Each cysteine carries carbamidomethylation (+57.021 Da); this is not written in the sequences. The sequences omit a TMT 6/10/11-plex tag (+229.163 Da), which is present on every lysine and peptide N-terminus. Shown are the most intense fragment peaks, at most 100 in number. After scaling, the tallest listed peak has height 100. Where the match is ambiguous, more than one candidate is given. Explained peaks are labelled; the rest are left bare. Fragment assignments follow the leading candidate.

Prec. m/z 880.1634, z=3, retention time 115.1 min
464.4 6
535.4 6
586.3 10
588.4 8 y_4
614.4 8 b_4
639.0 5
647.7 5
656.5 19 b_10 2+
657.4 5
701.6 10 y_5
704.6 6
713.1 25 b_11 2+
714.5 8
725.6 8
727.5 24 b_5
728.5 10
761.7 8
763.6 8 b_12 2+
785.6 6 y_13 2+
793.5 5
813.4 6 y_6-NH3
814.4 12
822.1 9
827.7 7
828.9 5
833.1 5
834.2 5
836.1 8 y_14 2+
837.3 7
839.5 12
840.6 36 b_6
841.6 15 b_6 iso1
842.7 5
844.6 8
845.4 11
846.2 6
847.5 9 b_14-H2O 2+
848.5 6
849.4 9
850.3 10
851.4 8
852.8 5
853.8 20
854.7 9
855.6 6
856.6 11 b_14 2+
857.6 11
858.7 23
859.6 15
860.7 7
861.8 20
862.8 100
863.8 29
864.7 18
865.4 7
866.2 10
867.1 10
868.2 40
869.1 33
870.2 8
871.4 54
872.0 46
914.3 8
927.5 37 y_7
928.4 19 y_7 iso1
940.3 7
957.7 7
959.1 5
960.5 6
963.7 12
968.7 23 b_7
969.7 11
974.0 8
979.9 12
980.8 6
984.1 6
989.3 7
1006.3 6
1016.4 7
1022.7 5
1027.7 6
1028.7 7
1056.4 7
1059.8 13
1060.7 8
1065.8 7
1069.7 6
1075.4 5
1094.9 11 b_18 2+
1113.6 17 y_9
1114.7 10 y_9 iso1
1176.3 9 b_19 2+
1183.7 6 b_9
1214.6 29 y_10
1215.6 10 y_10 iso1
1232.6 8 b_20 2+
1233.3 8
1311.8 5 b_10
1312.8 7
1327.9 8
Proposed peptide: IGTILIQTNQLTGEPELHYLR
Est. probability: 99%
Modifications: only the fixed ones
Chemical formula: C116[13C]4H197N30[15N]O35
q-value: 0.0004
Source protein: Uridine-cytidine kinase-like 1 (UCKL1, Q9NWZ5)
Location: 419-439
Species: Homo sapiens
Neutral mass: 2637.468 Da

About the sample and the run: Material from Homo sapiens was analysed. Sample details: material: GFP-trap pulldown from cultured cells; treatment: GFP-trap pull-down; method: TMT 10plex, high-pH fractionated, SPS-MS3, Proteome Discoverer result file. For digestion, trypsin was used. Fragmented using CID. Fragment m/z values are accurate only to about 0.5.